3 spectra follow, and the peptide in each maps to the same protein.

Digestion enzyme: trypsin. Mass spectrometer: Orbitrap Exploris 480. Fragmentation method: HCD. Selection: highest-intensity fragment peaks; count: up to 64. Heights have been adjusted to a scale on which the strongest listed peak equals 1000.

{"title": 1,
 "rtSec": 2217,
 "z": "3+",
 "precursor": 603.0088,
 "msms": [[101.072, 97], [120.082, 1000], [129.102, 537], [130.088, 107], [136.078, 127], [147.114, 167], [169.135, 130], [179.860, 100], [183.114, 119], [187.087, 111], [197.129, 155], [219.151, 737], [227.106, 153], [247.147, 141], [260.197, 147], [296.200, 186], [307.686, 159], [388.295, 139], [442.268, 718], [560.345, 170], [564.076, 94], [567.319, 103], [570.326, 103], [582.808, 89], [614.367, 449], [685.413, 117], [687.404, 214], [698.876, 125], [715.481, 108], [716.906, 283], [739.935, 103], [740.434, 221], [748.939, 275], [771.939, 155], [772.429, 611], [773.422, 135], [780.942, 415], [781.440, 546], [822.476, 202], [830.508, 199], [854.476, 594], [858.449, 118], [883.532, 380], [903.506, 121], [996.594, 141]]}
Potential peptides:
1. VFQDM[Oxidation]VLKDVLDKLK [0.99]
Interpreted peaks:
ion	m/z
imm. F	120.08
a2+	219.15
y13-NH3++	772.43
y14++	854.48
y13++ isotope	781.44
y1-H2O+	129.10
y13++	780.94
y12++	716.91
y13-CH4SO++	748.94
y14-CH4SO++	822.48
y7+	830.51
y1+	147.11
y13-H2O++	771.94
y2+	260.20
b2+	247.15
y3+	388.30
y6+	715.48
y1-NH3+	130.09
imm. Q	101.07

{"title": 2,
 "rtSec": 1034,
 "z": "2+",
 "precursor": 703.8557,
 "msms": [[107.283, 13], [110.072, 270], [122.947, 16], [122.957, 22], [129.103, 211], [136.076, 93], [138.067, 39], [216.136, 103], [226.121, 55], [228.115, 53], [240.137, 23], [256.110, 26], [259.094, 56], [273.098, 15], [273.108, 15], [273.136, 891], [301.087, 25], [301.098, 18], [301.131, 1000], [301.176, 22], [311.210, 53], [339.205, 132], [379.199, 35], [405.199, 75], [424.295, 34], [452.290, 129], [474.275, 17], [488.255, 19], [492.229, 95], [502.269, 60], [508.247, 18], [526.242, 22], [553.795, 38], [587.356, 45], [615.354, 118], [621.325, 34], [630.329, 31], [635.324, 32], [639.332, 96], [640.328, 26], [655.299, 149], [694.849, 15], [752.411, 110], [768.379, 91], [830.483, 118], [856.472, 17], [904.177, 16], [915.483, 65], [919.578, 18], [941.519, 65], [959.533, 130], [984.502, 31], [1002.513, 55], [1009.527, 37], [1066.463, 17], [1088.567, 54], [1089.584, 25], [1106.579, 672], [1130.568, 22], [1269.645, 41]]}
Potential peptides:
1. HYPGAIIYSKEE [0.99]
Interpreted peaks:
ion	m/z
b2+	301.13
a2+	273.14
y10+	1106.58
imm. H	110.07
y5+	655.30
PGAI internal	339.21
PGAII internal	452.29
PGAIIY internal	615.35
b7+	752.41
SK internal	216.14
b6+	639.33
y4+	492.23
imm. Y	136.08
y6+	768.38
y3+	405.20
b8+	915.48
y2-H2O+	259.09
b9+	1002.51
PGA internal	226.12
y10-H2O+	1088.57
y11+	1269.65
y10++	553.80
y9+	1009.53
YSK internal	379.20
b6-H2O+	621.33
y11++	635.32
b11++	630.33
b9-H2O+	984.50
b5+	526.24
YSKE internal	508.25
parent-H2O++	694.85

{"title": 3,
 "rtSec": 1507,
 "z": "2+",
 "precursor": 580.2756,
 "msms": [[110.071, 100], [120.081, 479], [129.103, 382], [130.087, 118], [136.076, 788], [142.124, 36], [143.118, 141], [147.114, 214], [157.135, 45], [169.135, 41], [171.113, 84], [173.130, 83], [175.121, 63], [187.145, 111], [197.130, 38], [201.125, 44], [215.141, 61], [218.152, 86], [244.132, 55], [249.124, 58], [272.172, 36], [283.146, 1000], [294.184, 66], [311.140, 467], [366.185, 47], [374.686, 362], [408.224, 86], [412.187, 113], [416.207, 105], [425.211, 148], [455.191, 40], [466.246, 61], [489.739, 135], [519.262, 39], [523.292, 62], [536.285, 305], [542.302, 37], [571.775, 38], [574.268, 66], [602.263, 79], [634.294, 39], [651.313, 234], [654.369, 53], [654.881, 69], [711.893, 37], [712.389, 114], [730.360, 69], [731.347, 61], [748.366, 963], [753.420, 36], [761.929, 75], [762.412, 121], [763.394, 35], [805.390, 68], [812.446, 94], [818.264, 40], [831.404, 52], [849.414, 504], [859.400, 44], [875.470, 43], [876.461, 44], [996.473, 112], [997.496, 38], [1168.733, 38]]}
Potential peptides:
1. YFTPDGANFK [0.99]
Interpreted peaks:
ion	m/z
a2+	283.15
y7+	748.37
imm. Y	136.08
y8+	849.41
imm. F	120.08
b2+	311.14
y1-H2O+	129.10
y7++	374.69
y5+	536.29
y6+	651.31
y1+	147.11
y8++	425.21
y9-H2O++	489.74
y1-NH3+	130.09
b3+	412.19
y8-H2O++	416.21
y3+	408.22
PDGANF internal	602.26
y7-H2O+	730.36
y2+	294.18
FT internal	249.12
y8-H2O+	831.40
PDGAN internal	455.19
y5-NH3+	519.26

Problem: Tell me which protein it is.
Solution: protein-glutamate O-methyltransferase (C3Y92_05190, A0A4P6HNE5, Solidesulfovibrio carbinolicus).

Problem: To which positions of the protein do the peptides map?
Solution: VFQDMVLKDVLDKLK (101-115), YFTPDGANFK (191-200), HYPGAIIYSKEE (281-292).

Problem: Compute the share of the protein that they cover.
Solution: The coverage comes to 37 of 292 residues, or 13%.